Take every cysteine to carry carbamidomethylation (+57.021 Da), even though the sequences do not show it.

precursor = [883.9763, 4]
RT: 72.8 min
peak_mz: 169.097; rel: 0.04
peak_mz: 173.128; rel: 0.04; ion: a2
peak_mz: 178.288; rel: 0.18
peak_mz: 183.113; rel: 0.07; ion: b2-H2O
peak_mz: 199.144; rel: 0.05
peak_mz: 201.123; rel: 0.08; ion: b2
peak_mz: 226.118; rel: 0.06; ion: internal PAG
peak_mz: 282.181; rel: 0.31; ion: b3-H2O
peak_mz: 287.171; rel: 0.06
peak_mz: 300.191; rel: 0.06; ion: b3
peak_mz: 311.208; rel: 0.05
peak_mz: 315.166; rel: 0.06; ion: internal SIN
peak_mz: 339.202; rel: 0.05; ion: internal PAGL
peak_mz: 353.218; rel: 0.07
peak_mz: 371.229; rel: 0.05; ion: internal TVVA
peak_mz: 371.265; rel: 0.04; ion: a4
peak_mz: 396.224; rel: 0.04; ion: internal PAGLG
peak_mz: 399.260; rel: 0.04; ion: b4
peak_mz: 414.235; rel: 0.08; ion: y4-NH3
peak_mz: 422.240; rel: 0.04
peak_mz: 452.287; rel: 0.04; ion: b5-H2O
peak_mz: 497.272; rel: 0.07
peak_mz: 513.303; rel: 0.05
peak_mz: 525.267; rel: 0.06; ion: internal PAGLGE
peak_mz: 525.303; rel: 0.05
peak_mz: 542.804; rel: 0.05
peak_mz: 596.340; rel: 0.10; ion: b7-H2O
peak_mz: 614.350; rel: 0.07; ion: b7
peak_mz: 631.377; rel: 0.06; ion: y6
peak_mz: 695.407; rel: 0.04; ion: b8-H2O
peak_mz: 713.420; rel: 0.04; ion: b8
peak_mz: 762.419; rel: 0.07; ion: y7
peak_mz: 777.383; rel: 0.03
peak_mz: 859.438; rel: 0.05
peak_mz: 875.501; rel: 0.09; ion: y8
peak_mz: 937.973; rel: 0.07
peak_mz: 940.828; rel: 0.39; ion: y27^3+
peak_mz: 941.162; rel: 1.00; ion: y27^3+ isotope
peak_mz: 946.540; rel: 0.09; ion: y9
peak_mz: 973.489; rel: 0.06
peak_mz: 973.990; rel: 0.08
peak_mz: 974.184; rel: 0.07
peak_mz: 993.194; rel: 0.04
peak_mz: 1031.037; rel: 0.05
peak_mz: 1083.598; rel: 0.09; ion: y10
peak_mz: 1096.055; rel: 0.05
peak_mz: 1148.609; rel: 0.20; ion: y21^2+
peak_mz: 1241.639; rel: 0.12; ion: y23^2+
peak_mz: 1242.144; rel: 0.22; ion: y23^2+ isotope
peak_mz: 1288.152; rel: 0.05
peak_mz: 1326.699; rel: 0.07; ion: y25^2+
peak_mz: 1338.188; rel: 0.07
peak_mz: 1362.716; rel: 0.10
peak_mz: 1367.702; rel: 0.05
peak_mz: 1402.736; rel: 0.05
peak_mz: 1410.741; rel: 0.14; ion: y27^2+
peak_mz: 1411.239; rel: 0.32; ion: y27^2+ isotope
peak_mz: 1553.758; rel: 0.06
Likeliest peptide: VTVVASGVPAGLGEPVFDRLDADIAHALMSINAVK (highly likely, 90%)
Chemical formula: C157H258N42O48S
Mass error: +0.0 ppm
Explained intensity: 73%
Backbone bonds with an ion: 13 of 34
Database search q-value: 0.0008
Protein's organism: Escherichia coli
Order taken from the database: V1-T2, A5-G7, P9-A10, G11-L12, G13-E14, P15-A25, S30-K35

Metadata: Organism: Escherichia coli. Experimental condition: run type: fraction series; strain: K12; material: affinity pull-down eluate from cell lysate; genotype: SPA-tagged nusG; treatment: anti-FLAG pull-down, bait NusG; extract: sulfo-SDA crosslinked tryptic peptides, peptide size exclusion fraction; fraction: SEC fraction 05. The proteins underwent trypsin digestion. MS/MS acquired on Orbitrap Fusion Lumos.